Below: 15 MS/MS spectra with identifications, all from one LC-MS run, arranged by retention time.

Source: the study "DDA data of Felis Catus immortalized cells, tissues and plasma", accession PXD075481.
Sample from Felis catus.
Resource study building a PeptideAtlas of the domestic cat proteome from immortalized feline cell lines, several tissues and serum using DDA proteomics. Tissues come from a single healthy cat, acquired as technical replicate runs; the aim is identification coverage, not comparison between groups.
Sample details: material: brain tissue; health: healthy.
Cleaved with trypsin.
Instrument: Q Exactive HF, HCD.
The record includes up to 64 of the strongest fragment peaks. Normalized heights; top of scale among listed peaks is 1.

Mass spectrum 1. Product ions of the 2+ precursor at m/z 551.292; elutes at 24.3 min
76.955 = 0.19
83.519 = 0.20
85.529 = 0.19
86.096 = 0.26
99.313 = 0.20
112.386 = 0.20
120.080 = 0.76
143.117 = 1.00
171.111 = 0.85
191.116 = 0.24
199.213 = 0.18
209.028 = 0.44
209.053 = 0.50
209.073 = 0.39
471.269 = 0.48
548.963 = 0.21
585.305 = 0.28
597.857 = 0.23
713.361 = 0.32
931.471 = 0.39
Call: AVAFQNPQAR, fairly confident, 90%
Monoisotopic mass: 1100.5727 Da
Observed mass: 1100.569 Da
Order not shown by the fragments: A1-V2, A3-F4, P7-R10
Marked peaks:
120.080 → immonium F
143.117 → a2
171.111 → b2
471.269 → y4
585.305 → y5
713.361 → y6
931.471 → y8

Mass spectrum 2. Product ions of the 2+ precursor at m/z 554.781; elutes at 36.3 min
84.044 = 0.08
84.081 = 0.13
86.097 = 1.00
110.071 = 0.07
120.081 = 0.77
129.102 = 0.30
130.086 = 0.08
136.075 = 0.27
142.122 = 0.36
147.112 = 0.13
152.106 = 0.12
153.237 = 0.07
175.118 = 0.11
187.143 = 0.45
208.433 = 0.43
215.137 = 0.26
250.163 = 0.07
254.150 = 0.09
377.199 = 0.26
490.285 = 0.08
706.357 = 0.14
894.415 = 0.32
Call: LTGMSEITEK, confident, 99%
Monoisotopic mass: 1107.5482 Da
Observed mass: 1107.547 Da
Order not shown by the fragments: L1-T2, G3-M4, S5-E6, T8-E9
Marked peaks:
84.044 → immonium E-H2O
84.081 → immonium K-NH3
86.097 → immonium L/I
129.102 → y1-H2O
130.086 → y1-NH3
147.112 → y1
187.143 → a2
215.137 → b2
254.150 → b3-H2O
377.199 → y3
490.285 → y4
706.357 → y6
894.415 → y8

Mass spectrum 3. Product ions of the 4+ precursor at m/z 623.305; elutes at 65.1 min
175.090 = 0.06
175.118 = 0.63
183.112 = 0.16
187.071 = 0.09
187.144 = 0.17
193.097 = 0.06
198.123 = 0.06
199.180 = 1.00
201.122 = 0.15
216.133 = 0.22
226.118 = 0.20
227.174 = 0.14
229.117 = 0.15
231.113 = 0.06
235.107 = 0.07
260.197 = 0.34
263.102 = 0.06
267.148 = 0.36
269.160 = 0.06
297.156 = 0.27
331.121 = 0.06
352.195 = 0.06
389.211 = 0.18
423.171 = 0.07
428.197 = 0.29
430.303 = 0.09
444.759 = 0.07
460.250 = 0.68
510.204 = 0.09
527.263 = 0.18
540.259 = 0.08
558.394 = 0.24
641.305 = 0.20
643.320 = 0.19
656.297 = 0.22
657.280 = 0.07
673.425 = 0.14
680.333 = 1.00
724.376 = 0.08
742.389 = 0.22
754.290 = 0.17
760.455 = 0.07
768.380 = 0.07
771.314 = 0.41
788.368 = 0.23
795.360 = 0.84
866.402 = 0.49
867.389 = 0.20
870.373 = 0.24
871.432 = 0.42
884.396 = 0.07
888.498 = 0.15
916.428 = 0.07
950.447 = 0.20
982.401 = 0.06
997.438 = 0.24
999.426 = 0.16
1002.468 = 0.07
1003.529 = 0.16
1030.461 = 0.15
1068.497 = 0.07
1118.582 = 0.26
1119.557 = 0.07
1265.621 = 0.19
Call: IINNGHSFNVEFDDSQDKAVLK, fairly confident, 90%
Monoisotopic mass: 2489.2187 Da
Observed mass: 2489.191 Da
Order not shown by the fragments: N3-E11, S15-Q16, A19-V20, L21-K22
Marked peaks:
199.180 → a2
227.174 → b2
260.197 → y2
331.121 → DSQ internal
423.171 → NNGH internal
430.303 → y4
444.759 → y8++
540.259 → b10-NH3++
558.394 → y5
673.425 → y6
866.402 → b8-NH3
888.498 → y8
1003.529 → y9
1118.582 → y10
1265.621 → y11
Further peaks fit a co-eluting peptide: SKPGAAMVEMADGYAVDR, charge 3, m/z 623.30; its peaks: y1 175.118, b2 216.133, y3 389.211, y4 460.250, b7 643.320, y6 680.333, b8 742.389, y7 795.360, b9 871.432, y9 997.438, b10 1002.468

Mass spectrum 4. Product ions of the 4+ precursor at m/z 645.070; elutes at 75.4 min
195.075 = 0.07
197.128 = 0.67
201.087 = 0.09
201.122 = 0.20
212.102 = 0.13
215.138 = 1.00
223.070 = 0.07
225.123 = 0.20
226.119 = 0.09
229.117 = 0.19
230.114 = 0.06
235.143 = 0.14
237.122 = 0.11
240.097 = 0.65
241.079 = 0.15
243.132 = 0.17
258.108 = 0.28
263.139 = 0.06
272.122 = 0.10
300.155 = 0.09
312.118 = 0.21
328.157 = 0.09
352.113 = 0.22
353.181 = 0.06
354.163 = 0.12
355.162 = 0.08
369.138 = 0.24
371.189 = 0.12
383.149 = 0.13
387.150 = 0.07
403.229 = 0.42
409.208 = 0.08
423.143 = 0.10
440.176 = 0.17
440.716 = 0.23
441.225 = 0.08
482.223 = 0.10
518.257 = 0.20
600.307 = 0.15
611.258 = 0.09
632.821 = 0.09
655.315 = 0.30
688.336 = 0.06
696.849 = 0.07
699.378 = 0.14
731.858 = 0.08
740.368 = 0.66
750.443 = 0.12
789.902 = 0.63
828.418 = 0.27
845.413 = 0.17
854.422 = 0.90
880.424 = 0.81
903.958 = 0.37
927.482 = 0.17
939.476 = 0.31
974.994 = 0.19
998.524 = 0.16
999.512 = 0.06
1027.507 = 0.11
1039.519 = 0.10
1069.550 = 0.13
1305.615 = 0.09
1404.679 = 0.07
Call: EIEQEAAVEVSQLRDPQHDLDR, confident, 99%
Monoisotopic mass: 2576.2467 Da
Observed mass: 2576.251 Da
Order not shown by the fragments: E1-I2, E3-Q4, L13-D15, P16-Q17, L20-R22
Marked peaks:
201.087 → EA internal
201.122 → VE-CO internal
215.138 → a2
225.123 → b2-H2O
226.119 → PQ internal
229.117 → VE internal
230.114 → EQ-CO internal
240.097 → EQ-H2O internal
243.132 → b2
258.108 → EQ internal
272.122 → EAA internal
300.155 → AVE internal
328.157 → y5++
353.181 → IEQ-H2O internal
354.163 → b3-H2O
369.138 → EQE-H2O internal
371.189 → IEQ internal
387.150 → EQE internal
403.229 → y3
440.716 → y7++
482.223 → b4-H2O
518.257 → y4
632.821 → y10++
655.315 → y5
688.336 → y11-NH3++
696.849 → y11++
731.858 → y12-NH3++
740.368 → y12++
789.902 → y13++
845.413 → y14-H2O++
854.422 → y14++
880.424 → y7
903.958 → y15++
939.476 → y16++
974.994 → y17++
1039.519 → y18++

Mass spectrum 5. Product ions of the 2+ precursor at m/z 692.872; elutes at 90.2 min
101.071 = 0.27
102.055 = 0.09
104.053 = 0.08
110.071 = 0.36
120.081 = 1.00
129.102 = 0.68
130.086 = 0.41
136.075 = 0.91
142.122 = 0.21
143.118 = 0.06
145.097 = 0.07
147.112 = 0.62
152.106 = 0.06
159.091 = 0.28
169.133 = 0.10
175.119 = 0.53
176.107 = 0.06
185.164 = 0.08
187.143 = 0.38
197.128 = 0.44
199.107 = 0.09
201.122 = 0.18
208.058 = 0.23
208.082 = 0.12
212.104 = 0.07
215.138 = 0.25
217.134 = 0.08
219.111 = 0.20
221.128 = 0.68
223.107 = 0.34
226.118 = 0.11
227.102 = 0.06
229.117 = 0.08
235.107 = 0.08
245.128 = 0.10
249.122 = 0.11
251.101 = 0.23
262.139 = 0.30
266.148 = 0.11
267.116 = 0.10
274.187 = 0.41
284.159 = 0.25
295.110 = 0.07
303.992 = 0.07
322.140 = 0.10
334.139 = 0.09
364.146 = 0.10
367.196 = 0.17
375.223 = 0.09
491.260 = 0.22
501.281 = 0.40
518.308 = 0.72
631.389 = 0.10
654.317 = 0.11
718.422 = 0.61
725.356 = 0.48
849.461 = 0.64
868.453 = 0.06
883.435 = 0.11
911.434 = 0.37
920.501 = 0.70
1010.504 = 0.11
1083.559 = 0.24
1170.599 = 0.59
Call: LTSYAMSIPFVR, confident, 99%
Monoisotopic mass: 1383.7221 Da
Observed mass: 1383.729 Da
Order not shown by the fragments: L1-T2, P9-F10
Marked peaks:
104.053 → immonium M
120.081 → immonium F
136.075 → immonium Y
175.119 → y1
187.143 → a2
197.128 → b2-H2O
201.122 → SI internal
215.138 → b2
217.134 → PF-CO internal
223.107 → SY-CO internal
235.107 → YA internal
245.128 → PF internal
251.101 → SY internal
274.187 → y2
284.159 → b3-H2O
322.140 → SYA internal
501.281 → y4-NH3
518.308 → y4
631.389 → y5
718.422 → y6
849.461 → y7
920.501 → y8
1083.559 → y9
1170.599 → y10

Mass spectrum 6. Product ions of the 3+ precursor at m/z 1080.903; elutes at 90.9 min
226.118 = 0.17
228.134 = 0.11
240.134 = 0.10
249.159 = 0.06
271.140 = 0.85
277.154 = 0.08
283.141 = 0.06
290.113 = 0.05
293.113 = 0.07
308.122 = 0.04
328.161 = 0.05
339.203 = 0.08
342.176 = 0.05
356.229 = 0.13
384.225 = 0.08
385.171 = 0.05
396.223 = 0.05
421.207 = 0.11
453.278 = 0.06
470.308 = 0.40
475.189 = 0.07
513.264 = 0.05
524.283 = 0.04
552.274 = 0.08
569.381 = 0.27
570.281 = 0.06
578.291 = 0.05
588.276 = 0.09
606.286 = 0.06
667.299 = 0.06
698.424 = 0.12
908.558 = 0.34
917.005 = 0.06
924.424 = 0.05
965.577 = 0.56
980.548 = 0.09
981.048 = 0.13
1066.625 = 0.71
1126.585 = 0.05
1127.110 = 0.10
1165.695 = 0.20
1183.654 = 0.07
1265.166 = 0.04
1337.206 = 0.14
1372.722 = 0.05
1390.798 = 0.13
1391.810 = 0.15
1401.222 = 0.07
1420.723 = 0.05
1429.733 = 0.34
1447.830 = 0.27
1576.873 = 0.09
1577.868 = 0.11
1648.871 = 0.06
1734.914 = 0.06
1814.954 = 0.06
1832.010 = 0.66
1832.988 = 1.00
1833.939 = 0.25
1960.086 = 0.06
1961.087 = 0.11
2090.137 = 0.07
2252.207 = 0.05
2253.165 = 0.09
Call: GVNIGGAGSYIYEKPSAEGPQVTGPIEVPVVR, confident, 99%
Monoisotopic mass: 3239.6826 Da
Observed mass: 3239.687 Da
Order not shown by the fragments: G1-N3, G5-I11, Y12-E13, P15-A17, P20-Q21, P25-I26, P29-R32
Marked peaks:
226.118 → PQ internal
228.134 → NI internal
249.159 → YI-CO internal
271.140 → b3
277.154 → YI internal
283.141 → GPQ internal
290.113 → GSY-H2O internal
293.113 → YE internal
308.122 → GSY internal
342.176 → NIGG internal
356.229 → y3-NH3
384.225 → b4
385.171 → PSAE internal
421.207 → YEK internal
453.278 → y4-NH3
470.308 → y4
552.274 → b7-NH3
569.381 → y5
698.424 → y6
908.558 → y8
965.577 → y9
980.548 → y19++
981.048 → y19++ M+1
1066.625 → y10
1165.695 → y11
1390.798 → y13
1391.810 → y13 M+1
1420.723 → y28-NH3++
1447.830 → y14
1576.873 → y15
1577.868 → y15 M+1
1814.954 → y18-NH3
1832.010 → y18
1960.086 → y19
1961.087 → y19 M+1
2252.207 → y21

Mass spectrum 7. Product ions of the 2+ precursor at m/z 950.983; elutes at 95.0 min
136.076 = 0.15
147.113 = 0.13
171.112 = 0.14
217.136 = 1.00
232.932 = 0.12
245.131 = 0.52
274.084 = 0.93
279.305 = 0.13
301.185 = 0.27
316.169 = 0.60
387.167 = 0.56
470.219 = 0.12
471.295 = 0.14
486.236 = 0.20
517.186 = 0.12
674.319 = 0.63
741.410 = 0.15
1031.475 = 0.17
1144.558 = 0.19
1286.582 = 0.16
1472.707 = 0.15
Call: MIALSVDSVEDHLAWSK, fairly confident, 90%
Monoisotopic mass: 1899.9400 Da
Observed mass: 1899.951 Da
Order not shown by the fragments: M1-I2, S5-V6, D7-D11, H12-S16
Marked peaks:
147.113 → y1
217.136 → a2
245.131 → b2
316.169 → b3
741.410 → y6
1286.582 → y11
1472.707 → y13

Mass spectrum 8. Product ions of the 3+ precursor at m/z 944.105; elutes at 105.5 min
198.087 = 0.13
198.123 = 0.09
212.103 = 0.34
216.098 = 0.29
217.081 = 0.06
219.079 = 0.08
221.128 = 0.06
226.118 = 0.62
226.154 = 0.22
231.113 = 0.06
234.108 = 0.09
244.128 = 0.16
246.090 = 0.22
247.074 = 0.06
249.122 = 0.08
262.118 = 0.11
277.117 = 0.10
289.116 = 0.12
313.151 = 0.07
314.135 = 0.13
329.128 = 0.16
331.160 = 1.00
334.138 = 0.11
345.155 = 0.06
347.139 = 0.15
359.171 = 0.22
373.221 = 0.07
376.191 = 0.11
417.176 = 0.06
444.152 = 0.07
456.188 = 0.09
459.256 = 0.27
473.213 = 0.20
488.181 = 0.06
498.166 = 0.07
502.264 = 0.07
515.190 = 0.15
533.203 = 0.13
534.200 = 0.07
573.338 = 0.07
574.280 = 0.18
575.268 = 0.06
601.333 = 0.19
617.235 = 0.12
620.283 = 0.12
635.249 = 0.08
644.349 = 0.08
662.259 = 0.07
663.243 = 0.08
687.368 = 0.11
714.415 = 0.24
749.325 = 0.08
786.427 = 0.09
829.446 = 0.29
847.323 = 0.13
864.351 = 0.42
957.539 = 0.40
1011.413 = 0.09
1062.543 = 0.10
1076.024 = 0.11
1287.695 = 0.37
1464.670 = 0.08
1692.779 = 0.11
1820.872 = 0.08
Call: ADMNTFPNFNFEDPKFEVIDKPQS, fairly confident, 90%
Monoisotopic mass: 2829.2956 Da
Observed mass: 2829.293 Da
Order not shown by the fragments: A1-T5, P7-D13, P14-K15, F16-E17, Q23-S24
Marked peaks:
216.098 → y2-H2O
217.081 → y2-NH3
221.128 → y4-H2O++
234.108 → y2
313.151 → y3-H2O
314.135 → y3-NH3
329.128 → MNT-H2O internal
331.160 → y3
347.139 → MNT internal
359.171 → FPN internal
373.221 → PKF internal
459.256 → y4
473.213 → PNFN internal
502.264 → PKFE internal
515.190 → b5-H2O
533.203 → b5
574.280 → y5
601.333 → PKFEV internal
620.283 → PNFNF internal
644.349 → y11++
662.259 → b6-H2O
663.243 → b6-NH3
687.368 → y6
714.415 → PKFEVI internal
749.325 → PNFNFE internal
786.427 → y7
1062.543 → y9
1076.024 → y18++
1287.695 → y11

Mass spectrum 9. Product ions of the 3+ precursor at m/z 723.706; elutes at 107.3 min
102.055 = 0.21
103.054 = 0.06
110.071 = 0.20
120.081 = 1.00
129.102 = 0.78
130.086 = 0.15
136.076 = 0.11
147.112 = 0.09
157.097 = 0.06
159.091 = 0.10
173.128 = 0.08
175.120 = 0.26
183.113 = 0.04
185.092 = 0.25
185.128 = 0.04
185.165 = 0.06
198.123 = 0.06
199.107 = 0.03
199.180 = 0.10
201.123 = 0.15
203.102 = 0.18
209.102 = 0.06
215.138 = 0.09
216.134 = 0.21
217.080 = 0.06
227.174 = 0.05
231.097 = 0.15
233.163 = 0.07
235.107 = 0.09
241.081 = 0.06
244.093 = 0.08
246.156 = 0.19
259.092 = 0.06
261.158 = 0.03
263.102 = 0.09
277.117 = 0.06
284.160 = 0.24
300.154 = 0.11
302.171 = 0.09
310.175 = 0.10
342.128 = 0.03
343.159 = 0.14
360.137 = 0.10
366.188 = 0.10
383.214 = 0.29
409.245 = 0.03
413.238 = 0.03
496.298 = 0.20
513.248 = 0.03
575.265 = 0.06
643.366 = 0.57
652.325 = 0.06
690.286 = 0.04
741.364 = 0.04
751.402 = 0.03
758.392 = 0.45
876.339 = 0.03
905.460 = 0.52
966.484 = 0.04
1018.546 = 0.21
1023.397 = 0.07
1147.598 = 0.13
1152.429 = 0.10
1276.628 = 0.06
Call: TTVLLADINDFNTVNEVYK, fairly confident, 90%
Monoisotopic mass: 2168.1001 Da
Observed mass: 2168.096 Da
Order not shown by the fragments: L4-F11, N12-T13, N15-E16
Marked peaks:
102.055 → immonium E
120.081 → immonium F
129.102 → y1-H2O
130.086 → y1-NH3
136.076 → immonium Y
147.112 → y1
185.092 → b2-H2O
203.102 → b2
284.160 → b3-H2O
300.154 → LAD internal
302.171 → b3
310.175 → y2
343.159 → DIN internal
409.245 → y3
413.238 → LLAD internal
652.325 → y5
751.402 → y6
966.484 → y8

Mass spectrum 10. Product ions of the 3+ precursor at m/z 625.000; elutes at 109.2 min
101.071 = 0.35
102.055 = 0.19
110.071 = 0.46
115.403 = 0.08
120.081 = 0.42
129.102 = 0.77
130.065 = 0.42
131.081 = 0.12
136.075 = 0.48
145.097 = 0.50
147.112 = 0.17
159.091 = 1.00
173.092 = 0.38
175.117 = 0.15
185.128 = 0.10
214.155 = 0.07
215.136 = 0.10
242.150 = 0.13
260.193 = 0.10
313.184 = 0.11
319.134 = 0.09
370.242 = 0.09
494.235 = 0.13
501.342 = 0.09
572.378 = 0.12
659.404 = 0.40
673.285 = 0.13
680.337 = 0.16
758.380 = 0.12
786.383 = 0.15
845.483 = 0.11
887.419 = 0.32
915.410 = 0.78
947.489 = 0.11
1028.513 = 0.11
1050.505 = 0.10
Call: GSGDREALELWSALQLK, confident, 99%
Monoisotopic mass: 1871.9741 Da
Observed mass: 1871.978 Da
Order not shown by the fragments: G1-A7, L14-Q15
Marked peaks:
101.071 → immonium Q
102.055 → immonium E
129.102 → y1-H2O
147.112 → y1
159.091 → immonium W
260.193 → y2
313.184 → ALQ internal
370.242 → y3-H2O
501.342 → y4
572.378 → y5
659.404 → y6
673.285 → b7
758.380 → a8
786.383 → b8
845.483 → y7
887.419 → a9
915.410 → b9
1028.513 → b10

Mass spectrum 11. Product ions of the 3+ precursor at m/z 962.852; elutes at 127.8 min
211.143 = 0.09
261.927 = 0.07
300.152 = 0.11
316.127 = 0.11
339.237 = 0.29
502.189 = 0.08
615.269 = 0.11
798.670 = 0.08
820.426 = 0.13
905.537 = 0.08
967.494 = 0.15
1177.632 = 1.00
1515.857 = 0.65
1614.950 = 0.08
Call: IGEWELIQESSVPLKPLFGPGYTGIR, fairly confident, 90%
Monoisotopic mass: 2885.5327 Da
Observed mass: 2885.534 Da
Order not shown by the fragments: I1-E3, W4-E5, L6-S11, P13-K15, P16-L17, G19-R26
Marked peaks:
211.143 → PL internal
300.152 → b3
316.127 → EW internal
339.237 → PLK internal
502.189 → GEWE internal
615.269 → b5
820.426 → y8
967.494 → y9
1177.632 → y11
1515.857 → y14
1614.950 → y15

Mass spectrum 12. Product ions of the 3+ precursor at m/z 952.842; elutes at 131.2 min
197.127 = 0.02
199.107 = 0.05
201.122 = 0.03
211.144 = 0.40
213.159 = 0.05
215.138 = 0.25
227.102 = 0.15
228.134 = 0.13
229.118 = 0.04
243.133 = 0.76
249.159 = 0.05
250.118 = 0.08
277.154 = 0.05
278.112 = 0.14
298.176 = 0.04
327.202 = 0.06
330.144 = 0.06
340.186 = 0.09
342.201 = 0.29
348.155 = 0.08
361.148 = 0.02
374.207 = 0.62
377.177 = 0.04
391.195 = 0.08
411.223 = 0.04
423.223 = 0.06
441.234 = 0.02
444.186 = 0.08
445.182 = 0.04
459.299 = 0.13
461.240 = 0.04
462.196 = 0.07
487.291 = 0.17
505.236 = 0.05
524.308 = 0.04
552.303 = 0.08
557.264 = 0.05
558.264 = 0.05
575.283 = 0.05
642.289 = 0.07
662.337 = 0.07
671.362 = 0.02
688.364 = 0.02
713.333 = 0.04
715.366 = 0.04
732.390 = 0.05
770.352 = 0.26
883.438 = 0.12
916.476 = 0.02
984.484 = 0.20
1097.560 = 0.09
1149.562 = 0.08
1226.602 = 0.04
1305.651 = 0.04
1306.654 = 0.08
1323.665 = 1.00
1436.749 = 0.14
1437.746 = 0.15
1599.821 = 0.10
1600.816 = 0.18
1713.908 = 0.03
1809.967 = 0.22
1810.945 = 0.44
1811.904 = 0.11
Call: LEVLNYTTIPIYLPEITIGAHQSDR, confident, 99%
Monoisotopic mass: 2855.5069 Da
Observed mass: 2855.504 Da
Order not shown by the fragments: L1-E2, L4-Y6, T7-I9, P10-I11, S23-R25
Marked peaks:
199.107 → PE-CO internal
201.122 → EV-CO internal
211.144 → IP internal
213.159 → VL internal
215.138 → a2
227.102 → PE internal
228.134 → LN internal
229.118 → EV internal
243.133 → b2
249.159 → IY-CO internal
250.118 → NY-CO internal
277.154 → IY internal
278.112 → NY internal
327.202 → VLN internal
340.186 → LPE internal
342.201 → b3
374.207 → PIY internal
377.177 → y3
391.195 → LNY internal
441.234 → PEIT internal
487.291 → IPIY internal
505.236 → y4
552.303 → b5-NH3
642.289 → y5
662.337 → y12++
713.333 → y6
715.366 → b6-NH3
732.390 → b6
770.352 → y7
883.438 → y8
916.476 → b8-H2O
984.484 → y9
1097.560 → y10
1226.602 → y11
1305.651 → y12-H2O
1323.665 → y12
1436.749 → y13
1437.746 → y13 M+1
1599.821 → y14
1600.816 → y14 M+1
1809.967 → y16

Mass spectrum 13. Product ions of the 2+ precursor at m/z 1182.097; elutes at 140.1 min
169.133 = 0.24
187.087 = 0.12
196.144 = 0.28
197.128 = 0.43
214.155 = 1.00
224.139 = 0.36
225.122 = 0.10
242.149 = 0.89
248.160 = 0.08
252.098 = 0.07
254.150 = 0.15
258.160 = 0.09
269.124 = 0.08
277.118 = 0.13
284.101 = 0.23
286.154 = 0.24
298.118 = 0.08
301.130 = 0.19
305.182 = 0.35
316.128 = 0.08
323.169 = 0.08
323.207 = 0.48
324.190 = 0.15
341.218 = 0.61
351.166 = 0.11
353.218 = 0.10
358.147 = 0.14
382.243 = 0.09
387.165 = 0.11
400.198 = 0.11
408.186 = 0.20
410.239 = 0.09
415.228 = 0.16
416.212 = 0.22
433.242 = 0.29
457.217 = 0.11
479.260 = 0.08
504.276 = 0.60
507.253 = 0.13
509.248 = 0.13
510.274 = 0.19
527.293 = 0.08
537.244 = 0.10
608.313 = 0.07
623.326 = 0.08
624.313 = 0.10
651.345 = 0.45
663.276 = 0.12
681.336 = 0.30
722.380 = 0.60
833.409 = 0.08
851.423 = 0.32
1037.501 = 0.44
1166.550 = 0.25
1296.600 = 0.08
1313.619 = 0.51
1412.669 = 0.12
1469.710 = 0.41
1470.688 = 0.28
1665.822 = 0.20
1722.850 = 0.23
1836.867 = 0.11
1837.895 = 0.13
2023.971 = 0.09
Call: QIVWNGPVGVFEWEAFAQGTK, confident, 99%
Monoisotopic mass: 2362.1746 Da
Observed mass: 2362.179 Da
Order not shown by the fragments: Q1-I2, P7-V8, T20-K21
Marked peaks:
169.133 → PV-CO internal
197.128 → PV internal
214.155 → a2
224.139 → b2-H2O
225.122 → b2-NH3
242.149 → b2
248.160 → y2
254.150 → GPV internal
258.160 → VW-CO internal
269.124 → NGP internal
277.118 → FE internal
286.154 → VW internal
298.118 → EW-H2O internal
301.130 → WN internal
305.182 → y3
316.128 → EW internal
323.207 → b3-H2O
324.190 → b3-NH3
341.218 → b3
353.218 → PVGV internal
358.147 → WNG internal
387.165 → WEA internal
400.198 → VWN internal
415.228 → y4-H2O
416.212 → y4-NH3
433.242 → y4
457.217 → VWNG internal
504.276 → y5
510.274 → b4-NH3
527.293 → b4
623.326 → b5-H2O
624.313 → b5-NH3
651.345 → y6
681.336 → b6-NH3
722.380 → y7
833.409 → y15++
851.423 → y8
1037.501 → y9
1166.550 → y10
1296.600 → y11-NH3
1313.619 → y11
1412.669 → y12
1469.710 → y13
1665.822 → y15
1722.850 → y16

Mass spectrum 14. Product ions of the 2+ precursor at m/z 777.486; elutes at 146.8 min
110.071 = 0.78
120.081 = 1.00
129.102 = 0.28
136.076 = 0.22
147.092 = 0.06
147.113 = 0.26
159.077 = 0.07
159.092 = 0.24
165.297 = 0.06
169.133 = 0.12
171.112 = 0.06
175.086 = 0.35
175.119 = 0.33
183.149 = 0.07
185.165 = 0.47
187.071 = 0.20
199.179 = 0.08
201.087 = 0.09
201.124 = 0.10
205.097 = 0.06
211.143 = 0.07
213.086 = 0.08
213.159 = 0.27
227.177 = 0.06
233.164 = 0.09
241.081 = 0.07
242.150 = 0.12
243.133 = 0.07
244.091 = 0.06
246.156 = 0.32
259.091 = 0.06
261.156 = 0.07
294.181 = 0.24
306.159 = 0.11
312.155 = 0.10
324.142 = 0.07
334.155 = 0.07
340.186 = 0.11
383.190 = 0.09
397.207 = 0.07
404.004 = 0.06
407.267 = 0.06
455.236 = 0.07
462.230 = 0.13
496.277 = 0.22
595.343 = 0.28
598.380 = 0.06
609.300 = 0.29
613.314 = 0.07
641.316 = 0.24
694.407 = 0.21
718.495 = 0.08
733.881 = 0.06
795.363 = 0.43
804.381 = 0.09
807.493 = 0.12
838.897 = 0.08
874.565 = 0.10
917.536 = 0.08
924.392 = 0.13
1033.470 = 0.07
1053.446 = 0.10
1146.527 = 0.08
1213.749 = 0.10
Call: VLQPLEGVVVIIFK, confident, 99%
Monoisotopic mass: 1552.9593 Da
Observed mass: 1552.957 Da
Order not shown by the fragments: V1-L2, P4-E6, G7-V8, V9-I11
Marked peaks:
120.081 → immonium F
129.102 → y1-H2O
147.113 → y1
185.165 → a2
213.159 → b2
294.181 → y2
340.186 → PLE internal
397.207 → PLEG internal
407.267 → y3
496.277 → PLEGV internal
595.343 → PLEGVV internal
598.380 → y11-H2O++
718.495 → y6
874.565 → y8
917.536 → b9-H2O
1213.749 → y11

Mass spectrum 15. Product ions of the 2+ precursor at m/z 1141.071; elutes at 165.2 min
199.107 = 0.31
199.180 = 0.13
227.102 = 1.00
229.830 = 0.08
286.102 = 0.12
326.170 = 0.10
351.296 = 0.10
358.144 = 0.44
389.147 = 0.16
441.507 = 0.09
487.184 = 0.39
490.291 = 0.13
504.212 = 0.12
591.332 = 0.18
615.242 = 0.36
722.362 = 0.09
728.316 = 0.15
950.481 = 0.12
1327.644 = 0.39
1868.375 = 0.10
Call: LIPEMEQIFTEVEMTTLEK, fairly confident, 90%
Monoisotopic mass: 2280.1269 Da
Observed mass: 2280.127 Da
Order not shown by the fragments: L1-I8, F9-E11, V12-E13, T16-K19
Marked peaks:
199.180 → a2
358.144 → PEM internal
389.147 → MEQ internal
487.184 → PEME internal
490.291 → y4
591.332 → y5
615.242 → PEMEQ internal
722.362 → y6
950.481 → y8
1327.644 → y11